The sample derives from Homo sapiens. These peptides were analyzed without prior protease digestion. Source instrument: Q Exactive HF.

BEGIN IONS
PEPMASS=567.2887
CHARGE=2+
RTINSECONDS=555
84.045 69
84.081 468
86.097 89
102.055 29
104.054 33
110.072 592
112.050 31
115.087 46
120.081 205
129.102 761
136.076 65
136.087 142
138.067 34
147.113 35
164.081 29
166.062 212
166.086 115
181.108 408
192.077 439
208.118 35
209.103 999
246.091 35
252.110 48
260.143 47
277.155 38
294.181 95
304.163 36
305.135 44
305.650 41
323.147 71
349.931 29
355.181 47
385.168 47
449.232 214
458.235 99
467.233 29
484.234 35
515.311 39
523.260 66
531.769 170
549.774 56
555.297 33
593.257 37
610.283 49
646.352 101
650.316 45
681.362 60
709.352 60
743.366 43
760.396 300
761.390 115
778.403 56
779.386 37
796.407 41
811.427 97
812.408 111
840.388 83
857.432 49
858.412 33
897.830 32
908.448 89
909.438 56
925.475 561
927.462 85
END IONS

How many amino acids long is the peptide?
The peptide is 9 residues long.

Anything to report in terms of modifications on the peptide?
The answer is no.

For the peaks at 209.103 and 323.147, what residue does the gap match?
With a residue mass of 114.043, asparagine (N) matches the gap of 114.044.

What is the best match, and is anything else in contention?
AHNMRVMKF (confidence 99%)

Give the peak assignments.
imm. K-NH3 at 84.081, imm. M at 104.054, imm. H at 110.072, imm. F at 120.081, y1 at 166.086, a2 at 181.108, b2 at 209.103, int NM at 246.091, int HN at 252.110, int MK at 260.143, y2-NH3 at 277.155, y2 at 294.181, b3-H2O at 305.135, b5(2+) at 305.650, b3 at 323.147, b6(2+) at 355.181, int RVMK at 515.311, y8-NH3(2+) at 523.260, y8(2+) at 531.769, b5-NH3 at 593.257, b5 at 610.283, a6 at 681.362, b6 at 709.352, y6 at 811.427, b7 at 840.388, y7-NH3 at 908.448, y7 at 925.475

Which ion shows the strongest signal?
The peak at m/z 209.103 is the ion b2, which here means the first 2 residues (AH), charge 1+.

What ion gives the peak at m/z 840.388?
Assignment for m/z 840.388: b7, i.e. the first 7 residues (AHNMRVM), charge 1+.

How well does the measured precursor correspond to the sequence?
Error -0.5 ppm vs. calculated m/z 567.2890.